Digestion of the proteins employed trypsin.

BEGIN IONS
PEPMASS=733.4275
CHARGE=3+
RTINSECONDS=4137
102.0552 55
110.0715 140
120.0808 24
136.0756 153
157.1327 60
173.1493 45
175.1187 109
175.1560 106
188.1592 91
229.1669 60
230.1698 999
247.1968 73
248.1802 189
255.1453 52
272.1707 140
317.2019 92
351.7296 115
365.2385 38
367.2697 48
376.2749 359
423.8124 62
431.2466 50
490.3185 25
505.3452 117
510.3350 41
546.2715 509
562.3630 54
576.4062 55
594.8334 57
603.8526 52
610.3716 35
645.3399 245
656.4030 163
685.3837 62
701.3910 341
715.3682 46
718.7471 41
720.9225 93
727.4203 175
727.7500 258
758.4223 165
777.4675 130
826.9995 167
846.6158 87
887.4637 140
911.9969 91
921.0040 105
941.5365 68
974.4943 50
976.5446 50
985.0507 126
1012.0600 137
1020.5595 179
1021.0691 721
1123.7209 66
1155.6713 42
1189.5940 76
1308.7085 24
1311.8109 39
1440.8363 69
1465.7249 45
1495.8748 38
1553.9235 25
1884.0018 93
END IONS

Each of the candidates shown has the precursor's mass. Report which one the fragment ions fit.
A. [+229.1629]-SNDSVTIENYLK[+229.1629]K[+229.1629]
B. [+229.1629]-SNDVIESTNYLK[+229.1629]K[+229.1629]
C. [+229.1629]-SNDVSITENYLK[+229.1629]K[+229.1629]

Option B. b and y ions matched: 15 for A, 25 for B and 18 for C.

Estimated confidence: 99%
Matched peaks:
immonium E	102.0552
immonium Y	136.0756
intact tag	230.1698
b(1)	317.2019
y(2)++	367.2697
y(1)	376.2749
y(3)++	423.8124
b(2)	431.2466
y(4)++	505.3452
b(3)	546.2715
y(5)++	562.3630
b(4)	645.3399
y(7)++	656.4030
y(8)++	720.9225
parent-H2O+++	727.4203
parent-NH3+++	727.7500
b(5)	758.4223
y(9)++	777.4675
y(10)++	826.9995
y(3)	846.6158
b(6)	887.4637
b(12)++	911.9969
y(12)++	941.5365
b(7)	974.4943
y(5)	1123.7209
b(9)	1189.5940
y(7)	1311.8109
y(8)	1440.8363
b(11)	1465.7249
y(9)	1553.9235